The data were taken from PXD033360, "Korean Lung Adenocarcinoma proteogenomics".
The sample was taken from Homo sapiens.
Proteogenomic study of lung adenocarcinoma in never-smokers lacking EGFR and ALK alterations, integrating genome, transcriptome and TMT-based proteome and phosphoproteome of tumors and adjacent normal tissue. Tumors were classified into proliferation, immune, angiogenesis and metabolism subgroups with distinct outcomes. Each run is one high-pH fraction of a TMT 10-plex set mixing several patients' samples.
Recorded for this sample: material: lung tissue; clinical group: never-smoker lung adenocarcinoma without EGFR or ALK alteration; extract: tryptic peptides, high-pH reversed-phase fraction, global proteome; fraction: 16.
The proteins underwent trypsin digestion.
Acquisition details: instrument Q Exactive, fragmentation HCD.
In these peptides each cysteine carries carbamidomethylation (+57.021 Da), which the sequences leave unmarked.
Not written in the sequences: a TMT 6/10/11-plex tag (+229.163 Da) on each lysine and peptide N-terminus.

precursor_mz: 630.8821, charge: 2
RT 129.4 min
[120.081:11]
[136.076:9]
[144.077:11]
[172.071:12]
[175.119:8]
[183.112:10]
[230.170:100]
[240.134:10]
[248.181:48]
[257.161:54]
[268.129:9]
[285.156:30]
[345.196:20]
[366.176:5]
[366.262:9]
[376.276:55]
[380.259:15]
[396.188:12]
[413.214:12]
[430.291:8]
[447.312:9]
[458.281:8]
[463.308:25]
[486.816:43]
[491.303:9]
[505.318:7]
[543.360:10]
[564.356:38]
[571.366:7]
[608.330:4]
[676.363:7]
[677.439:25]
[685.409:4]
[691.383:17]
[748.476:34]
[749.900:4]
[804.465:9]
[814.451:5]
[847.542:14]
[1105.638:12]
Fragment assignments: {"y1 +K": 376.276, "y2 +A": 447.312, "b1 +D": 345.196, "b2 +L": 458.281, "b3 +L": 571.366, "b4 +N": 685.409, "b5 +E": 814.451, "a2": 430.291, "intact tag": 230.170}
First choice: DLLNEAK (0.90) / DLINEAK (0.10)
The sequence fits with Ile and with Leu.
Molecular formula: C50[13C]8H99N11[15N]2O17
Theoretical neutral mass: 1259.7491 Da
Mass error: +0.4 ppm
Matched intensity: 29%
Backbone bonds with an ion: 6 of 6
Neutral mass: 1259.750 Da